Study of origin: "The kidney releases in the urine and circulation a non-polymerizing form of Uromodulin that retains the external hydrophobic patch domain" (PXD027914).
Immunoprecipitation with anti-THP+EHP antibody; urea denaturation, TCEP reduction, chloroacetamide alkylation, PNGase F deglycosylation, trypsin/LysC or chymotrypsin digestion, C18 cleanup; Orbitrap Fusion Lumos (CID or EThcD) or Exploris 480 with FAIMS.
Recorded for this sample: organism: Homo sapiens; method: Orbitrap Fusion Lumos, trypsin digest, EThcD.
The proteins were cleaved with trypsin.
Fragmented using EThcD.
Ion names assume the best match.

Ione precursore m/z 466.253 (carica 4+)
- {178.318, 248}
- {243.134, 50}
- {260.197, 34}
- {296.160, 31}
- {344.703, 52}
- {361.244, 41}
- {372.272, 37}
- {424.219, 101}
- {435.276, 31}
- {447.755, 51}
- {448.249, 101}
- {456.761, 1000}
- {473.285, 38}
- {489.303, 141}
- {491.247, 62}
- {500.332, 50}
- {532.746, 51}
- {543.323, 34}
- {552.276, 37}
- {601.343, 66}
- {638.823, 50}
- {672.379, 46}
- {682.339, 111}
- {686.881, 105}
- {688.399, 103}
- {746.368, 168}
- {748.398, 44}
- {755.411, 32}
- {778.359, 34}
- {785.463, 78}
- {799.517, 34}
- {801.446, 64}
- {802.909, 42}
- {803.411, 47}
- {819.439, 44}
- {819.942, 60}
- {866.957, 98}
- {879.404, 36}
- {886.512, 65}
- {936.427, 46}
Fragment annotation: 372.272 [z3]; 500.332 [z4]; 799.517 [z7]; 543.323 [z10²⁺]; 686.881 [z13²⁺]; 755.411 [z14²⁺]; 819.439 [z15²⁺]; 491.247 [c4]; 778.359 [c7]; 879.404 [c8]; 936.427 [c9]; 532.746 [c10²⁺]; 638.823 [c12²⁺]; 682.339 [c13²⁺]; 746.368 [c14²⁺]; 802.909 [c15²⁺]; 866.957 [c16²⁺]; 260.197 [z2+H]; 803.411 [c15²⁺ iso1]; 819.942 [z15²⁺ iso1]
Suggested sequence: AHQHEASTGQLVSQLKK
Assignment confidence: 99%
Competing matches: nothing close
Explained intensity: 33%; Cleavages seen: 12 of 16; Observed mass: 1860.983 Da